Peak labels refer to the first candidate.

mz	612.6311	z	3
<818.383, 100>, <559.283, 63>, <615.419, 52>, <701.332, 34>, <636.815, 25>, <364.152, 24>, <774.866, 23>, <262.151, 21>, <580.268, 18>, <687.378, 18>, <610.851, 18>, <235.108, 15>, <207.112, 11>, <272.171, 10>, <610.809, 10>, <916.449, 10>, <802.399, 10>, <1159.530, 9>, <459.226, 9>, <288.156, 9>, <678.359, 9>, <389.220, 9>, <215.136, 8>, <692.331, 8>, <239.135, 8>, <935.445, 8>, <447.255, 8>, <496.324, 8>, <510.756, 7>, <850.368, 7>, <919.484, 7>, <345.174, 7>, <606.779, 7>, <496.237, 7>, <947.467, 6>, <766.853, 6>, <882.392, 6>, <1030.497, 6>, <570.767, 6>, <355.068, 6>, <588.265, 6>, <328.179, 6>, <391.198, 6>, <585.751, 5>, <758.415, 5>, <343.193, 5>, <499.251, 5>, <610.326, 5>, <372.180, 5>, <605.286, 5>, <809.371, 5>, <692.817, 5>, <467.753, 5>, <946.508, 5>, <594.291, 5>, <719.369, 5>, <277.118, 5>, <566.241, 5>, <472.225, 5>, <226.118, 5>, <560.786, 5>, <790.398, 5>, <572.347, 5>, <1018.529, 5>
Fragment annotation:
262.151 y2 +SR
391.198 y3 +E
559.283 y5 +PA
687.378 y6 +K
802.399 y7 +D
916.449 y8 +N
1030.497 y9 +N
1159.530 y10 +E
580.268 y10^2
636.815 y11^2 +L
701.332 y12^2 +E
774.866 y13^2 +F
818.383 y14^2 +S
288.156 b3 +SLS
692.331 y12-H2O^2
692.817 y12-NH3^2
809.371 y14-H2O^2
207.112 int. SF-CO
235.108 int. SF
277.118 int. FE
364.152 int. SFE
Likeliest peptide: SLSFELENNDKPAESR
Confidence: 0.99
Also possible: n/a
PTMs: none | Chemical formula: C77H122N22O30 | Error: +1.0 ppm | Explained intensity: 56% | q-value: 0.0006 | Termini: one end was not made by the enzyme | Order not shown by the fragments: S1-L2, P12-A13, S15-R16

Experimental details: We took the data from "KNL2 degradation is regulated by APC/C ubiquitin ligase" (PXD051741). Species: Arabidopsis thaliana. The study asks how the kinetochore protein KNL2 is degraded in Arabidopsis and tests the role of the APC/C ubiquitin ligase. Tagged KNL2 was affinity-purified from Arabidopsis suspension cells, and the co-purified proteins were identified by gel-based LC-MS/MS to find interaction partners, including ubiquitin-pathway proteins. The protein sample was treated with trypsin for digestion. The instrument in this experiment was maXis.